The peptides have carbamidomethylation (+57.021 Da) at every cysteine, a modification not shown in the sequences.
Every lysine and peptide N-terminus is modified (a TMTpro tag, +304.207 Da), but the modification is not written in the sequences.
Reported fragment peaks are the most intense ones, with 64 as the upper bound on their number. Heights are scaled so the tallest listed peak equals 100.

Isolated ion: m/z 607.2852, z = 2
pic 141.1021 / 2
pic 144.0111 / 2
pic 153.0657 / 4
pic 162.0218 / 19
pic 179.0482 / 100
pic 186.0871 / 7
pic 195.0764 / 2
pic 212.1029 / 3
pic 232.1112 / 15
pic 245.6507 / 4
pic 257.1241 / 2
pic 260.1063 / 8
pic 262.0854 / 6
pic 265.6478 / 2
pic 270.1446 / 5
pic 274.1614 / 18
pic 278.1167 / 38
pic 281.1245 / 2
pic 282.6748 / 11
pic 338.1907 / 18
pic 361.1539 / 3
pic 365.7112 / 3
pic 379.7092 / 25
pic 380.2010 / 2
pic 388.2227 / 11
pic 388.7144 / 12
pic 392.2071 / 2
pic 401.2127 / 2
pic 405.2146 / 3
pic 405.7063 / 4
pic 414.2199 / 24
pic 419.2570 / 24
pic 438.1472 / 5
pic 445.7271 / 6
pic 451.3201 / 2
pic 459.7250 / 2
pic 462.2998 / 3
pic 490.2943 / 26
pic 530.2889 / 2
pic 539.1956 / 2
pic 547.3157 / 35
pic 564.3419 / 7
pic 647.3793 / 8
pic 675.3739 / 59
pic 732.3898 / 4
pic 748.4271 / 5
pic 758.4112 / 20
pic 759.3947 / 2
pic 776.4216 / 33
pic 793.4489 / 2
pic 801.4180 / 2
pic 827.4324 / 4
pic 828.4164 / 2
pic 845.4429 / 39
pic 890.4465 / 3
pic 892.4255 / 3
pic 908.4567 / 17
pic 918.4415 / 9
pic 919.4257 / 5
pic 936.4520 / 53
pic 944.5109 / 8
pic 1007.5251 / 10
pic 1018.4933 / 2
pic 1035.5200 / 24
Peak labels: [(179.0482, "y1"), (278.1167, "y2"), (438.1472, "y3"), (539.1956, "y4"), (419.2570, "b1"), (490.2943, "b2"), (547.3157, "b3"), (675.3739, "b4"), (776.4216, "b5"), (936.4520, "b6"), (1035.5200, "b7"), (260.1063, "y2-18"), (530.2889, "b3-17"), (758.4112, "b5-18"), (759.3947, "b5-17"), (918.4415, "b6-18"), (919.4257, "b6-17"), (1018.4933, "b7-17"), (462.2998, "a2"), (647.3793, "a4"), (748.4271, "a5"), (908.4567, "a6"), (1007.5251, "a7"), (186.0871, "internal-GQ"), (257.1241, "internal-AGQ"), (262.0854, "internal-TC"), (361.1539, "internal-TCV")]
Likeliest peptide: NAGQTCVC, 0.99
Elemental formula: C41[13C]7H81N13[15N]2O17S2
Error: +0.5 ppm
Explained intensity: 64%
Cleavages seen: 7 of 7
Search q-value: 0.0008
Protein: Succinate-semialdehyde dehydrogenase, mitochondrial (Aldh5a1, Q8BWF0)
Organism: Mus musculus
Measured neutral mass: 1212.556 Da
Termini: one end was not made by the enzyme

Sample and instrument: The sample under study is from Mus musculus. Recorded for this sample: extract: streptavidin-enriched biotinylated proteins; fraction: fraction 2. Proteolytic enzyme: trypsin. The fragmentation method was HCD.